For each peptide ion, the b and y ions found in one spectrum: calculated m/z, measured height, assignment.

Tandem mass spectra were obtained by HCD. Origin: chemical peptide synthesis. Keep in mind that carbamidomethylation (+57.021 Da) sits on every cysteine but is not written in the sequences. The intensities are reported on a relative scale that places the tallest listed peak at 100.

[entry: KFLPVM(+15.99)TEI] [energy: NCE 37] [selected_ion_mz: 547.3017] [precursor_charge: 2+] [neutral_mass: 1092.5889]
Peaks
132.102 = 54 y1 / 243.657 = 3 b4^2 / 276.171 = 16 b2 / 362.192 = 7 y3 / 366.709 = 11 b6^2 /
389.255 = 100 b3 / 486.307 = 17 b4 / 509.228 = 12 y4 / 585.376 = 93 b5 / 705.349 = 12 y6 /
732.411 = 17 b6 / 833.459 = 11 b7 / 962.502 = 9 b8
//

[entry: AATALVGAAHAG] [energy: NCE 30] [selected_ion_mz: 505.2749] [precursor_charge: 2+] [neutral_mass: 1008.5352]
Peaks
143.081 = 16 b2 / 147.076 = 2 y2 / 244.129 = 27 b3 / 284.135 = 36 y3 / 291.653 = 1 y7^2 /
315.166 = 25 b4 / 348.195 = 4 y8^2 / 355.172 = 12 y4 / 426.210 = 11 y5 / 428.250 = 22 b5 /
434.238 = 2 y10^2 / 483.231 = 100 y6 / 527.319 = 5 b6 / 582.299 = 92 y7 / 584.340 = 2 b7 /
695.383 = 53 y8 / 766.421 = 23 y9 / 867.468 = 13 y10
//

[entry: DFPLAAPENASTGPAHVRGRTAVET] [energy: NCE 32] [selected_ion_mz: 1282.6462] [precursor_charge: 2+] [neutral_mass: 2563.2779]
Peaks
263.103 = 18 b2 / 360.155 = 41 b3 / 473.239 = 19 b4 / 544.277 = 24 b5 / 615.314 = 11 b6 /
647.355 = 4 y12^2 / 675.865 = 11 y13^2 / 676.362 = 6 y6 / 726.389 = 3 y14^2 / 733.384 = 24 y7 /
769.905 = 4 y15^2 / 805.424 = 9 y16^2 / 862.445 = 32 y17^2 / 944.969 = 6 b19^2 / 975.493 = 29 y19^2 /
1011.012 = 11 y20^2 / 1046.530 = 9 y21^2 / 1151.599 = 26 y23^2 / 1223.117 = 11 b24^2 / 1225.133 = 100 y24^2
//

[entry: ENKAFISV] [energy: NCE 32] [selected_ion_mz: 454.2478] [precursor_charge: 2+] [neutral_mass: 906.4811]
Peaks
118.086 = 50 y1 / 205.118 = 100 y2 / 244.093 = 3 b2 / 318.202 = 2 y3 / 372.188 = 3 b3 /
443.225 = 8 b4 / 590.293 = 16 b5 / 664.403 = 4 y6 / 703.377 = 8 b6 / 790.409 = 4 b7
//

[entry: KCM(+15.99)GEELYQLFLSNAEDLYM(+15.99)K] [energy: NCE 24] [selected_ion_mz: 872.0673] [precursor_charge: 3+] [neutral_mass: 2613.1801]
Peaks
147.113 = 10 y1 / 294.148 = 19 y2 / 376.141 = 1 b6^2 / 432.683 = 4 b7^2 / 436.168 = 2 b3 /
457.212 = 30 y3 / 500.226 = 5 y8^2 / 514.215 = 19 b8^2 / 543.742 = 2 y9^2 / 570.296 = 13 y4 /
578.244 = 52 b9^2 / 600.284 = 8 y10^2 / 622.232 = 6 b5 / 634.786 = 85 b10^2 / 673.818 = 12 y11^2 /
685.323 = 23 y5 / 708.320 = 52 b11^2 / 730.361 = 5 y12^2 / 764.862 = 22 b12^2 / 794.390 = 5 y13^2 /
808.378 = 14 b13^2 / 814.365 = 34 y6 / 864.359 = 35 b7 / 875.921 = 4 y14^2 / 885.402 = 25 y7 /
900.918 = 32 b15^2 / 965.440 = 5 b16^2 / 999.445 = 48 y8 / 1022.953 = 4 b17^2 / 1027.422 = 26 b8 /
1079.495 = 5 b18^2 / 1086.477 = 100 y9 / 1155.481 = 34 b9 / 1161.027 = 3 b19^2 / 1199.561 = 46 y10 /
1234.545 = 3 b20^2 / 1268.565 = 28 b10 / 1346.630 = 34 y11 / 1415.633 = 15 b11 / 1459.714 = 10 y12 /
1528.717 = 5 b12 / 1587.772 = 2 y13 / 1615.750 = 2 b13
//

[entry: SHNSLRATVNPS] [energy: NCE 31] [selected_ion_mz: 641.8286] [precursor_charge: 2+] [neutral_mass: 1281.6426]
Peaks
203.103 = 100 y2 / 225.098 = 55 b2 / 317.146 = 14 y3 / 339.141 = 9 b3 / 434.225 = 14 b8^2 /
483.759 = 14 b9^2 / 540.781 = 55 b10^2 / 598.313 = 14 y11^2 / 867.443 = 5 b8 / 944.516 = 14 y9 /
966.512 = 23 b9 / 1058.559 = 36 y10 / 1080.554 = 68 b10
//

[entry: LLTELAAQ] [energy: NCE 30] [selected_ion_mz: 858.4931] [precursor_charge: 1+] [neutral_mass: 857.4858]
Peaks
147.076 = 46 y1 / 218.114 = 43 y2 / 227.175 = 42 b2 / 289.151 = 13 y3 / 328.223 = 19 b3 /
402.235 = 24 y4 / 457.266 = 100 b4 / 570.350 = 32 b5 / 641.387 = 39 b6 / 712.424 = 15 b7
//

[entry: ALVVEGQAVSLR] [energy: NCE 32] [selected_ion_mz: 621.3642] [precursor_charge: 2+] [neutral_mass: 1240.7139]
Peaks
175.119 = 8 y1 / 185.128 = 75 b2 / 284.197 = 53 b3 / 288.203 = 3 y2 / 375.235 = 19 y3 /
383.265 = 6 b4 / 474.303 = 10 y4 / 479.769 = 2 y9^2 / 512.308 = 2 b5 / 545.341 = 15 y5 /
673.399 = 9 y6 / 730.421 = 81 y7 / 768.425 = 1 b8 / 859.463 = 100 y8 / 958.532 = 87 y9 /
1057.600 = 27 y10
//

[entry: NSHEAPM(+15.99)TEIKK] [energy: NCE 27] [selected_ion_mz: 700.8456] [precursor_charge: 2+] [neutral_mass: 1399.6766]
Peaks
147.113 = 7 y1 / 275.208 = 12 y2 / 339.141 = 15 b3 / 388.292 = 7 y3 / 468.184 = 23 b4 /
507.203 = 3 b9^2 / 517.334 = 2 y4 / 539.221 = 30 b5 / 600.308 = 100 y10^2 / 618.382 = 2 y5 /
627.793 = 2 b11^2 / 643.824 = 17 y11^2 / 783.309 = 1 b7 / 862.470 = 34 y7 / 933.507 = 30 y8 /
1013.399 = 10 b9 / 1062.550 = 28 y9 / 1126.483 = 15 b10 / 1199.609 = 3 y10 / 1254.578 = 5 b11
//

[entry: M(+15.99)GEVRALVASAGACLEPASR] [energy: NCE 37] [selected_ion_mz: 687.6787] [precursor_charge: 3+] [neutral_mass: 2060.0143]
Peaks
175.119 = 20 y1 / 205.064 = 4 b2 / 215.624 = 3 y4^2 / 262.151 = 6 y2 / 295.142 = 2 b5^2 /
330.660 = 6 b6^2 / 333.188 = 4 y3 / 334.107 = 5 b3 / 387.202 = 16 b7^2 / 416.703 = 2 y7^2 /
430.241 = 100 y4 / 436.737 = 22 b8^2 / 472.255 = 8 b9^2 / 515.771 = 4 b10^2 / 559.283 = 38 y5 /
579.800 = 5 b12^2 / 589.276 = 2 b5 / 660.313 = 9 b6 / 672.367 = 41 y6 / 773.397 = 32 b7 /
832.398 = 44 y7 / 872.466 = 23 b8 / 903.435 = 16 y8 / 943.503 = 16 b9 / 960.457 = 42 y9 /
1030.535 = 8 b10 / 1031.494 = 11 y10 / 1101.572 = 4 b11 / 1118.526 = 10 y11 / 1158.594 = 6 b12 /
1189.563 = 4 y12 / 1229.631 = 6 b13
//

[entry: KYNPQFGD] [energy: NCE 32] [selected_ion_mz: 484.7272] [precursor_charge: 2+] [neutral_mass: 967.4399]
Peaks
134.045 = 94 y1 / 191.066 = 100 y2 / 252.134 = 9 b4^2 / 292.166 = 16 b2 / 316.164 = 13 b5^2 /
338.135 = 29 y3 / 406.208 = 91 b3 / 466.193 = 8 y4 / 563.246 = 45 y5 / 631.320 = 98 b5 /
778.388 = 16 b6
//

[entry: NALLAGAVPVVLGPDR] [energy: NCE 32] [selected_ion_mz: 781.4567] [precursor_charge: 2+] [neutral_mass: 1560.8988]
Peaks
175.119 = 11 y1 / 186.087 = 29 b2 / 299.171 = 100 b3 / 387.199 = 2 y3 / 412.255 = 22 b4 /
426.751 = 1 y8^2 / 444.220 = 11 y4 / 483.293 = 7 b5 / 540.314 = 4 b6 / 557.304 = 6 y5 /
611.351 = 9 b7 / 656.373 = 4 y6 / 710.420 = 4 b8 / 755.441 = 1 y7 / 852.494 = 93 y8 /
951.562 = 24 y9 / 1022.599 = 13 y10 / 1079.621 = 68 y11 / 1150.658 = 65 y12 / 1263.742 = 32 y13 /
1376.826 = 2 y14
//

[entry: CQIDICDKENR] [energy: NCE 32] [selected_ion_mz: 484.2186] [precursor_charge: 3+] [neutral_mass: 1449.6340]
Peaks
175.119 = 14 y1 / 273.653 = 8 y4^2 / 289.096 = 39 b2 / 289.162 = 35 y2 / 331.167 = 5 y5^2 /
402.181 = 12 b3 / 411.182 = 70 y6^2 / 418.204 = 33 y3 / 467.724 = 82 y7^2 / 517.208 = 15 b4 /
525.238 = 100 y8^2 / 546.299 = 39 y4 / 581.780 = 75 y9^2 / 630.292 = 2 b5 / 645.809 = 2 y10^2 /
661.326 = 52 y5 / 821.357 = 65 y6 / 934.441 = 14 y7 / 1049.468 = 17 y8
//